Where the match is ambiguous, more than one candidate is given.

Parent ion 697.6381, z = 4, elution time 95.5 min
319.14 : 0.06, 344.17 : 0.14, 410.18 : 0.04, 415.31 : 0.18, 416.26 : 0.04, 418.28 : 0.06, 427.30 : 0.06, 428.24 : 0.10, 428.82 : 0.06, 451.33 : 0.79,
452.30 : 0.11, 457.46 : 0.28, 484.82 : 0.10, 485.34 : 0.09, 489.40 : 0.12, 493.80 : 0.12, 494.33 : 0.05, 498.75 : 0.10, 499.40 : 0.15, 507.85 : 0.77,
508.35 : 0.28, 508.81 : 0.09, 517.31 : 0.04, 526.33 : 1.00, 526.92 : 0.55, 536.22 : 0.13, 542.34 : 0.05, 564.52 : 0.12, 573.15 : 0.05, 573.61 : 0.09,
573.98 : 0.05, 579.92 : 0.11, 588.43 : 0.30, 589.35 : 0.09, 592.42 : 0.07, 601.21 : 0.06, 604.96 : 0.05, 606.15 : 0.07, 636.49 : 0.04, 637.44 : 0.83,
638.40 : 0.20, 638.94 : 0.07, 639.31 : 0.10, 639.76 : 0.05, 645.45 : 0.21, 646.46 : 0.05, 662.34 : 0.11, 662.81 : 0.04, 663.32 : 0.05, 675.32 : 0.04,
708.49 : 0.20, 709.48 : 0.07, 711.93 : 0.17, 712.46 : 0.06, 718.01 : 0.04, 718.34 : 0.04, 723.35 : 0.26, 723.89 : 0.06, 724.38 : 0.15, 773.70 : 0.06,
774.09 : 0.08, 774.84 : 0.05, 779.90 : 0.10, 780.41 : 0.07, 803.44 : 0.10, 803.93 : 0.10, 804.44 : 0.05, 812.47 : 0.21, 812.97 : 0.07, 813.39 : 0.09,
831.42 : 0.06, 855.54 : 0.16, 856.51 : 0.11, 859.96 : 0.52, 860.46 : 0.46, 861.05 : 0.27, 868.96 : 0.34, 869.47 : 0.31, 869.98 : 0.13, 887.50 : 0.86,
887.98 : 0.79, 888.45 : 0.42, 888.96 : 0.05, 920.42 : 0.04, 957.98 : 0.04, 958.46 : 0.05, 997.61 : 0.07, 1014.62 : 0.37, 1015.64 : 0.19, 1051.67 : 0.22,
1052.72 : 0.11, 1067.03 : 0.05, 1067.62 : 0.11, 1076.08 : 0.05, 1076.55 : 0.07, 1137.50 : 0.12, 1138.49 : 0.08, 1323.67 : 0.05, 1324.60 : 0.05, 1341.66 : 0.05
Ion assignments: b1+ = 418.28 | y4++ = 428.24 | y1+ = 451.33 | y1+ iso1 = 452.30 | b7++ = 457.46 | b2+ = 489.40 | b8++ = 507.85 | y6++ = 526.33 | b3+ = 588.43 | b3+ iso1 = 589.35 | y2+ = 637.44 | y2+ iso1 = 638.40 | b4+ = 645.45 | b4+ iso1 = 646.46 | b11-H2O++ = 662.34 | y3+ = 708.49 | y3+ iso1 = 709.48 | y10++ = 723.89 | b14-H2O++ = 803.44 | b14++ = 812.47 | y4+ = 855.54 | b15-H2O++ = 859.96 | b15++ = 868.96 | y13++ = 887.50 | b8-NH3+ = 997.61 | b8+ = 1014.62 | b8+ iso1 = 1015.64 | y6+ = 1051.67 | y6+ iso1 = 1052.72 | b19++ = 1076.08 | b11-H2O+ = 1323.67 | b11+ = 1341.66
Likeliest peptide: (+304.21)-IAVGPNGTPDDPQGIPVFAWK(+304.21)
Confidence: firm, 99%
Mods: a TMTpro tag on the N-terminus and a TMTpro tag on K21; Elemental formula: C117[13C]14H201N27[15N]4O35; Calculated mass: 2786.5252 Da; Precursor mass error: -0.7 ppm; Bond coverage: 13 of 20; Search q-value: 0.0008; From protein: Adenosylhomocysteinase (ahcY, A0A291Q9P7); Location: 94-114; Organism: Streptomyces formicae; Observed mass: 2786.523 Da; Termini: one end was not made by the enzyme

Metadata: This sample is of Streptomyces formicae origin. Biomass from SFM agar (5 days, cellophane) lysed in SDS, chloroform/methanol precipitation, trypsin digestion in SDC, TMT16plex labelling, pooled, high-pH reversed-phase fractionation, LC-MS/MS on Orbitrap Eclipse. Recorded for this sample: material: whole-cell biomass; medium: SFM agar; time: 5 days growth. Cleaved with trypsin. Data were collected with CID fragmentation on Orbitrap Eclipse. Fragment m/z values are accurate only to about 0.5.